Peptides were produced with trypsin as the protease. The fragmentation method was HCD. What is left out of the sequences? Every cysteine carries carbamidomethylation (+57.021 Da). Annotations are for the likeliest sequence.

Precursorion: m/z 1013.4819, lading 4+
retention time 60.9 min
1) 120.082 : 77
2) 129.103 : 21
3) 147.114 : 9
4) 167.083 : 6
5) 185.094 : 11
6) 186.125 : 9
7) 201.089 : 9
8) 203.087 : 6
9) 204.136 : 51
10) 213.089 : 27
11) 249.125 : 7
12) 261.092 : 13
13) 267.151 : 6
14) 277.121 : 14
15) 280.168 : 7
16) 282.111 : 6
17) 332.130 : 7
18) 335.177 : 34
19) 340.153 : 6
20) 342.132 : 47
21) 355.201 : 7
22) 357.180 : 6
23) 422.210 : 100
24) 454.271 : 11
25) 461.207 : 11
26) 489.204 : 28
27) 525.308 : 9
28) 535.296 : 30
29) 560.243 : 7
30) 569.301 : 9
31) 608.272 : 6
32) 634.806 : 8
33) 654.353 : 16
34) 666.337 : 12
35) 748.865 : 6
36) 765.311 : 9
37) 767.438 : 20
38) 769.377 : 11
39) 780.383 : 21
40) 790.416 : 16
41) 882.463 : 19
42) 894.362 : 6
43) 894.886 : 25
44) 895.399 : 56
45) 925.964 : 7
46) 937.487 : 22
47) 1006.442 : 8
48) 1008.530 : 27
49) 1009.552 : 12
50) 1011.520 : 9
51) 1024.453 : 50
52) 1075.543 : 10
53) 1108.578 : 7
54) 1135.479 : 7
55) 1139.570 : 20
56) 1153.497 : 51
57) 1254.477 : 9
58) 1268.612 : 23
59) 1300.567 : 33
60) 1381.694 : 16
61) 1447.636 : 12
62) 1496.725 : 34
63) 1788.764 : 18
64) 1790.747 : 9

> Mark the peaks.
mz,ion
422.210,y4
120.082,immonium F
1153.497,y10
204.136,y2
1024.453,y9
342.132,PDE internal
1496.725,b13
335.177,y3
1300.567,y11
535.296,y5
489.204,MEID internal
213.089,DP internal
1008.530,b9
894.886,y15(2+)
1268.612,b11
937.487,b8
780.383,y7
129.103,y1-H2O
1139.570,b10
1788.764,y15
1381.694,b12
790.416,b7
277.121,EF internal
261.092,ME internal
666.337,y6
1447.636,y12
454.271,PSLGV internal
185.094,PS internal
1075.543,b20(2+)
201.089,AE internal
147.114,y1
525.308,PSLGVA internal
186.125,y2-H2O
634.806,b11(2+)
1006.442,y9-H2O
332.130,AME internal
355.201,PSLG internal
925.964,b17(2+)
249.125,EF-CO internal
1135.479,y10-H2O
203.087,AM internal
167.083,PS-H2O internal
748.865,b13(2+)
357.180,GVAE internal

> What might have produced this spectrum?
VKGYDNLFAMEIDPSLGVAELPDEFFEEDNMLSMGK (prob. 0.99)

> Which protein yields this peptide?
ATPase GET3 (GET3, O43681), residues 94 to 129.

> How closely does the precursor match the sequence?
Calculation gives m/z 1013.4729, hence an error of +8.9 ppm.

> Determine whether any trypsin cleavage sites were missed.
Cleavage was missed after K2, for a total of 1.

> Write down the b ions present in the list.
b7, b8, b9, b10, b11, b12, b13, b17 and b20.